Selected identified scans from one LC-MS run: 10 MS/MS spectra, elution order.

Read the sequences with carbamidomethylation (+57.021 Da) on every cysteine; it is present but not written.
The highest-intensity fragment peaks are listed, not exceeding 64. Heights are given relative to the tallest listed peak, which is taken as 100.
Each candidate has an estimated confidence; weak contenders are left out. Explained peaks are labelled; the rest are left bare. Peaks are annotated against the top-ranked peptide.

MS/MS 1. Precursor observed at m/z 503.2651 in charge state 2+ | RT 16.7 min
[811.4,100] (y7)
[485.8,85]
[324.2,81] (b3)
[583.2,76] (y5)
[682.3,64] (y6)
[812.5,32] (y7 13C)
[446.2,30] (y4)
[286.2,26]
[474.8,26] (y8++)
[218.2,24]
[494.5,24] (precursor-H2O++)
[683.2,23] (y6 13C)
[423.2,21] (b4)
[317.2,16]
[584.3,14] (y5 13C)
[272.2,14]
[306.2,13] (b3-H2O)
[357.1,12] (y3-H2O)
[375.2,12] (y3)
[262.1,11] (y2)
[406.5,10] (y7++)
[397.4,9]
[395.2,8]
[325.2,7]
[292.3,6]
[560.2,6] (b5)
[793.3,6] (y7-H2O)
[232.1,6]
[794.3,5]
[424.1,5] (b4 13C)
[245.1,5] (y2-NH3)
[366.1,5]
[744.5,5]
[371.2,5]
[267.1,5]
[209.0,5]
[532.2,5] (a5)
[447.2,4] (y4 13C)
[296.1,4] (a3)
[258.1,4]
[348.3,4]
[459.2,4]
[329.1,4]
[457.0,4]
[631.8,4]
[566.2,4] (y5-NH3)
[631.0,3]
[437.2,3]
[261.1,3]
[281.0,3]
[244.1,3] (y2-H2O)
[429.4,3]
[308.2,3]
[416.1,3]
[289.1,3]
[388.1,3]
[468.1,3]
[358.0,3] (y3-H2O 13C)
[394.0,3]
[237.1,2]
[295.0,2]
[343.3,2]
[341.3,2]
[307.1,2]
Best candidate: GHEVHALSR
Match probability: 0.99
Bond coverage: 7 of 8

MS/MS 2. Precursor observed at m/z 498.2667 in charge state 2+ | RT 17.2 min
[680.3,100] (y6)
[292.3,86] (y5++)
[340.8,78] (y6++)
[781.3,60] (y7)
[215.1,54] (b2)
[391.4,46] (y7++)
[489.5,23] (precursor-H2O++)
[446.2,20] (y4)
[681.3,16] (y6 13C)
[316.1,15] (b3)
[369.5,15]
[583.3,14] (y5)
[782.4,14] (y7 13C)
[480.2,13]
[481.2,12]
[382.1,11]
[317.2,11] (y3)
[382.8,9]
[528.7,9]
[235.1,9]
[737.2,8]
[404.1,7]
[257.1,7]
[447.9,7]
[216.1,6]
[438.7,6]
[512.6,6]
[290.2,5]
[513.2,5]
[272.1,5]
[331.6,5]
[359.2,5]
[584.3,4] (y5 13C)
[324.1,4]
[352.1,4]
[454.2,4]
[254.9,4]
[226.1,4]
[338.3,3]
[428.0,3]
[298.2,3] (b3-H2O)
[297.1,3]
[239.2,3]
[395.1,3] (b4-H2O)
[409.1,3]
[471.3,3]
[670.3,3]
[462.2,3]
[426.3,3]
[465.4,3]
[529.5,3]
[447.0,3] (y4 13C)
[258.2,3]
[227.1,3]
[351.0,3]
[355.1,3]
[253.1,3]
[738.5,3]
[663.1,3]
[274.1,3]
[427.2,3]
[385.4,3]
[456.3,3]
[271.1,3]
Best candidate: TITPHEAAR
Match probability: 0.99
Bond coverage: 5 of 8

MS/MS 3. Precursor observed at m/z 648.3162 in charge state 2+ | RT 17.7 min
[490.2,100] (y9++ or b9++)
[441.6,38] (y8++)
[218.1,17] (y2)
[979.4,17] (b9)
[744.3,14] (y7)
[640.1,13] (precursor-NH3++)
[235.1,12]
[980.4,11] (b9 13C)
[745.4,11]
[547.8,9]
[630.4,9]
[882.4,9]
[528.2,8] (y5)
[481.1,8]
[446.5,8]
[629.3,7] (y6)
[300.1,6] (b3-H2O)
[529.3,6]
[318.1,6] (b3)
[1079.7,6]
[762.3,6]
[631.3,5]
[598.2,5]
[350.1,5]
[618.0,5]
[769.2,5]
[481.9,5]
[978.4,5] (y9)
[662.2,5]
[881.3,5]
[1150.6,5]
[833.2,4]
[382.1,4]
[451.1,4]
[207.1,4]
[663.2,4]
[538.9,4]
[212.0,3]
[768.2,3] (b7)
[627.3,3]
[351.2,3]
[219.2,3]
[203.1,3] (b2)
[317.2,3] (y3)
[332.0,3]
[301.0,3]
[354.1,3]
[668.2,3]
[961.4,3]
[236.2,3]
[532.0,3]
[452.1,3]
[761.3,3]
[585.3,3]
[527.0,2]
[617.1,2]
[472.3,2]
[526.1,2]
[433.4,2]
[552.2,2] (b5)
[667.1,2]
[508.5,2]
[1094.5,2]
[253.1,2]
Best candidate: TTDPHDTPNVAK
Match probability: 0.99
Bond coverage: 8 of 11

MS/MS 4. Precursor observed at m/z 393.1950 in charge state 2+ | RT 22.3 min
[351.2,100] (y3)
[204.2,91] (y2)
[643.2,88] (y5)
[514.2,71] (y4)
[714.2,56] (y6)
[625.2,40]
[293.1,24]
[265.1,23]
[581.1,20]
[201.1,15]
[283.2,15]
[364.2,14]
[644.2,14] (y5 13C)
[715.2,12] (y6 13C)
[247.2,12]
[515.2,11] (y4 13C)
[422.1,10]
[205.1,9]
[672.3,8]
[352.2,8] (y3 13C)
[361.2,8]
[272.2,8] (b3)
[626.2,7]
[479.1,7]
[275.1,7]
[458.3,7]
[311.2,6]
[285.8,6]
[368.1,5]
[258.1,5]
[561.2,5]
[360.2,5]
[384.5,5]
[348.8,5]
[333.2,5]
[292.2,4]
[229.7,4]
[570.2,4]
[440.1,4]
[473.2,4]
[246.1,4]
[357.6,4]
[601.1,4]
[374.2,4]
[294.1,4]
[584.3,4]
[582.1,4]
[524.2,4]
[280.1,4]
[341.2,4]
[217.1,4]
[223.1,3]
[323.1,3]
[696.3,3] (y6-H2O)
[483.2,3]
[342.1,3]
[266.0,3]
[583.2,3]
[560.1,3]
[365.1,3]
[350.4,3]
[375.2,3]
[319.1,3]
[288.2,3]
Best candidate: AAEYFGK
Match probability: 0.99
Bond coverage: 5 of 6

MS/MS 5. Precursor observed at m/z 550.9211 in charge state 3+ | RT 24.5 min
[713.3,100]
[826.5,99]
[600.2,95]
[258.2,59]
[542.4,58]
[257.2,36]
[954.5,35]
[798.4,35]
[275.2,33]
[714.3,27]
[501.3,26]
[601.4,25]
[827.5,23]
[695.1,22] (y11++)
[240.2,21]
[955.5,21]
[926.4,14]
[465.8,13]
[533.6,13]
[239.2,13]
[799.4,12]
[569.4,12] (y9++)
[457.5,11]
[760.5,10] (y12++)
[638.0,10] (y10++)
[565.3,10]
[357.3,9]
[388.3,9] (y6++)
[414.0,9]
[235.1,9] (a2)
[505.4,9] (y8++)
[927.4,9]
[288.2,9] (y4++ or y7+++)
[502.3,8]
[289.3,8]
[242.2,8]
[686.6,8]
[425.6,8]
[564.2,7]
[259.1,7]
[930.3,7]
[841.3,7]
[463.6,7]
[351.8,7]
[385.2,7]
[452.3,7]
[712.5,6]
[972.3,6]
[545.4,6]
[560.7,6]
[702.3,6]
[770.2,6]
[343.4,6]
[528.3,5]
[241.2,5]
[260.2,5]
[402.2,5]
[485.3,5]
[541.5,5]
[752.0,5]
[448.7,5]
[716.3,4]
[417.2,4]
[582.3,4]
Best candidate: MMNHQFSSLERDR
Match probability: 0.90
Bond coverage: 6 of 12

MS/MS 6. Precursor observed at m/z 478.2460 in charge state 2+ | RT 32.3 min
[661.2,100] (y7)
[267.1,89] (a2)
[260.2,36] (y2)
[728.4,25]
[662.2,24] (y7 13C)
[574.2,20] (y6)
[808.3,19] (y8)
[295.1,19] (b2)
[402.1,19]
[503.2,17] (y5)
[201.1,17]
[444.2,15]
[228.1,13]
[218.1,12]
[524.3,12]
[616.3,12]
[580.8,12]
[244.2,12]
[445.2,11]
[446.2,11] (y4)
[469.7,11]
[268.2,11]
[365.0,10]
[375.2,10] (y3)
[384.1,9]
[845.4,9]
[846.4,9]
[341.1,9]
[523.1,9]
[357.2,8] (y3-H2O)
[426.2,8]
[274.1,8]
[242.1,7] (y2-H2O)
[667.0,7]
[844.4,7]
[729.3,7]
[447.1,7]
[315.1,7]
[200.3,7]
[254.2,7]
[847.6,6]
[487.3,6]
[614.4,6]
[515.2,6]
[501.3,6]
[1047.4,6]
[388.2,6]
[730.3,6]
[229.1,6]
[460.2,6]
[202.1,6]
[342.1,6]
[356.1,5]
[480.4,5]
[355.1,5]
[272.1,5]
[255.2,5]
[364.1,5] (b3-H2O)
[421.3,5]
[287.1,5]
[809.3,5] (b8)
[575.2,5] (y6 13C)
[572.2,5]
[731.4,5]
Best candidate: FFSAGADIK
Match probability: 0.90
Bond coverage: 8 of 8

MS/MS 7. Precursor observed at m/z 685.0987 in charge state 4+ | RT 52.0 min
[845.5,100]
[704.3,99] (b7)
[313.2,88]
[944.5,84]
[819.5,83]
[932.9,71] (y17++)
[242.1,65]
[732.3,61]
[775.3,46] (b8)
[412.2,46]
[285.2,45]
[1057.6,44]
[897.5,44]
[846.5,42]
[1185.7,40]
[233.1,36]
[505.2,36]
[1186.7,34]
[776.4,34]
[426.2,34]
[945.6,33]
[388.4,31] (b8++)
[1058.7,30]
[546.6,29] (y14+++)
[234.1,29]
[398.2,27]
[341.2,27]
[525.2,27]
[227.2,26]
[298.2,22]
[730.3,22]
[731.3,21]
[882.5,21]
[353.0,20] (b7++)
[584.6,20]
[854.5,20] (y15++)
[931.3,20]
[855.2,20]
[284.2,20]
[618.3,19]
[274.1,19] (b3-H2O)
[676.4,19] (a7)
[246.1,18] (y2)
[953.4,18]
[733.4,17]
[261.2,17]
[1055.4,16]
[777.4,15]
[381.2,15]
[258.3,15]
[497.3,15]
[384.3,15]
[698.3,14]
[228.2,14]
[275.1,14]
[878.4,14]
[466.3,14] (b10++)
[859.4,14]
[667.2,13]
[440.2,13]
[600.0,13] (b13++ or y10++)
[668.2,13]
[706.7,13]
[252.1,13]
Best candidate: GHPEPEGAVGVAPEIVHLVETEEDVK
Match probability: 0.90
Bond coverage: 7 of 25

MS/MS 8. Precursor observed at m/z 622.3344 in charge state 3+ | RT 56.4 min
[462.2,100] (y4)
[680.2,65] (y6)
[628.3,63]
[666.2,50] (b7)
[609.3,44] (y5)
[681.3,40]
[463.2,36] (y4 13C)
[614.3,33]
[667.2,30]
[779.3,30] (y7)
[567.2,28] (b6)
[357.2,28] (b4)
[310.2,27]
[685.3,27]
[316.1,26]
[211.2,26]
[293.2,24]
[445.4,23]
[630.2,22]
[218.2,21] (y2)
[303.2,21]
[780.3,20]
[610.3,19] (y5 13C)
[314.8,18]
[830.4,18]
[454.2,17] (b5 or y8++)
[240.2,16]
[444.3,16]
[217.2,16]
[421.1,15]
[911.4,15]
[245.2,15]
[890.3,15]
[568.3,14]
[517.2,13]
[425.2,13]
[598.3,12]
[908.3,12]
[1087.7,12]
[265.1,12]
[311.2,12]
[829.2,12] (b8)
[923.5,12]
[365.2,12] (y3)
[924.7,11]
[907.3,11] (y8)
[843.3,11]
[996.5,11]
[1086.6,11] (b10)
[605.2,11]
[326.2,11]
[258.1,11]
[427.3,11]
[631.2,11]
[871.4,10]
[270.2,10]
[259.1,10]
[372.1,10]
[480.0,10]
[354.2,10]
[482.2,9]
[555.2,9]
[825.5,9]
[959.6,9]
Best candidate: LAGDPIVYEQVAFPFAK
Match probability: 0.99
Bond coverage: 11 of 16

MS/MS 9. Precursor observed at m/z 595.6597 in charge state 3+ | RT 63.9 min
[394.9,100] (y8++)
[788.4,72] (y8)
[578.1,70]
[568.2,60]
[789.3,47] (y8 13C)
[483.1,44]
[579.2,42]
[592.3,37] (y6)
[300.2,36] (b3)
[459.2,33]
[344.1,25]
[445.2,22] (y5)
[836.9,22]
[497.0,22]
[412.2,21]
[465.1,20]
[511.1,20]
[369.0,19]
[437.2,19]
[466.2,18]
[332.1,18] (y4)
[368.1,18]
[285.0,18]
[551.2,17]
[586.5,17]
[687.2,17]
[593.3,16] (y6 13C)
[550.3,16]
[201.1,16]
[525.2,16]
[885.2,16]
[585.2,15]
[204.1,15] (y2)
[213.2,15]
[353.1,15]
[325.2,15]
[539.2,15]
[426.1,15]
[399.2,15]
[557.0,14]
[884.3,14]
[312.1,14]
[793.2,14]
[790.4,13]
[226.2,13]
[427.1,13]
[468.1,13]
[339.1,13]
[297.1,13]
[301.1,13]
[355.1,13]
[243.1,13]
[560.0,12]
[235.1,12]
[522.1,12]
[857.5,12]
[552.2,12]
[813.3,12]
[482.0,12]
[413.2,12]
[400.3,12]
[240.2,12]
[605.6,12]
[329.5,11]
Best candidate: GIELPDMAGLPVFIGAGK
Match probability: 0.90
Bond coverage: 6 of 17

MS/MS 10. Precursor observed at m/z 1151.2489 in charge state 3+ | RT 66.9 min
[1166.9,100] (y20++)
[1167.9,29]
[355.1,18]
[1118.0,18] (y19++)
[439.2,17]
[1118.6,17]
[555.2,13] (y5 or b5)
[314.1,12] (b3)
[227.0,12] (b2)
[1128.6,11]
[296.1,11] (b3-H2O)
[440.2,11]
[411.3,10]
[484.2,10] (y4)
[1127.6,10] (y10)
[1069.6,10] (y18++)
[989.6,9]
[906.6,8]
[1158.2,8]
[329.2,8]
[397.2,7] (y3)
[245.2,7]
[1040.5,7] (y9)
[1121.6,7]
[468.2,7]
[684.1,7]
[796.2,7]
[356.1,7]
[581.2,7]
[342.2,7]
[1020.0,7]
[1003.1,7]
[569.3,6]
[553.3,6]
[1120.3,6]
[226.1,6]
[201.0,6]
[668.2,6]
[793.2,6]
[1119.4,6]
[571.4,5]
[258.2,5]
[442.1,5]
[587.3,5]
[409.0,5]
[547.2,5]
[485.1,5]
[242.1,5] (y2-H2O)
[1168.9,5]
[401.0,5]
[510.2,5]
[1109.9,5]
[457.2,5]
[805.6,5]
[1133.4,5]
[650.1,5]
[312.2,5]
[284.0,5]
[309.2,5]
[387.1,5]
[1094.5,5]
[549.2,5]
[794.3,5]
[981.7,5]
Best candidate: LISLQEECFPPPFPQELLWSEDQLASHIK
Match probability: 0.90
Bond coverage: 9 of 28

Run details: The sample under study is from Bacillus subtilis subsp. subtilis NCIB 3610 = ATCC 6051 = DSM 10. Experimental condition: strain: NCIB 3610; material: pellicle biofilm cells; time: 28 h. Digested with trypsin. Fragmentation mode: HCD. Fragment masses are of low resolution, good to about 0.5 m/z.